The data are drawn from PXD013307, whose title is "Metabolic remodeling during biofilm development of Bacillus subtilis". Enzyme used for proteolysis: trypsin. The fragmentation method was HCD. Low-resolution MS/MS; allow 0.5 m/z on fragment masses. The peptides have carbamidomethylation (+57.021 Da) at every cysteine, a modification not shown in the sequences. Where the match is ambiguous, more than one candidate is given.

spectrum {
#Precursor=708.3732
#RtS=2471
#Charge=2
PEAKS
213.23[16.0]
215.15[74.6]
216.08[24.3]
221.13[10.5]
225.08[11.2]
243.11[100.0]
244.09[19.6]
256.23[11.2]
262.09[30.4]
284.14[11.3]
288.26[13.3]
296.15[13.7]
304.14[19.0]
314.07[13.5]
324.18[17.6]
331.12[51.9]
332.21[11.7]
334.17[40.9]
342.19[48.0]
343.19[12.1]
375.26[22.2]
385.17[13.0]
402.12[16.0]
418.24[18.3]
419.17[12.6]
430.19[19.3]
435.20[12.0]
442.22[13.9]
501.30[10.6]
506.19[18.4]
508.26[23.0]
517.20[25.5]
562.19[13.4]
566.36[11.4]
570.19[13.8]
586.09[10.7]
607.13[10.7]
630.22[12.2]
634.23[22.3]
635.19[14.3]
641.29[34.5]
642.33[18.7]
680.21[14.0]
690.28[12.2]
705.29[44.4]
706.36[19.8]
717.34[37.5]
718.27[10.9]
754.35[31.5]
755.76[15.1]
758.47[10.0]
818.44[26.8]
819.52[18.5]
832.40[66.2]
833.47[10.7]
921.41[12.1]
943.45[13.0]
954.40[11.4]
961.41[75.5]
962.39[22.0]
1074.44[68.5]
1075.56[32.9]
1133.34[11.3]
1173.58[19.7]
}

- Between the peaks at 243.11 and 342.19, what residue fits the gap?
  Spacing 99.08 -> valine (V), residue mass 99.07.

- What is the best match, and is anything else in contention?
  ELVIEDSIVNER (confidence 99%)

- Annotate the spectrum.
  a2 (215.15), b2-H2O (225.08), b2 (243.11), y2 (304.14), b3-H2O (324.18), b3 (342.19), y3 (418.24), y4 (517.20), b5-H2O (566.36), y5 (630.22), y6 (717.34), y6 isotope (718.27), y7 (832.40), y7 isotope (833.47), y8-H2O (943.45), y8 (961.41), y8 isotope (962.39), y9 (1074.44), y9 isotope (1075.56), y10 (1173.58)

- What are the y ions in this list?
  y2, y3, y4, y5, y6, y7, y8, y9 and y10.

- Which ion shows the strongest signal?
  The signal at m/z 243.11 is annotated b2: the first 2 residues (EL), charge 1+.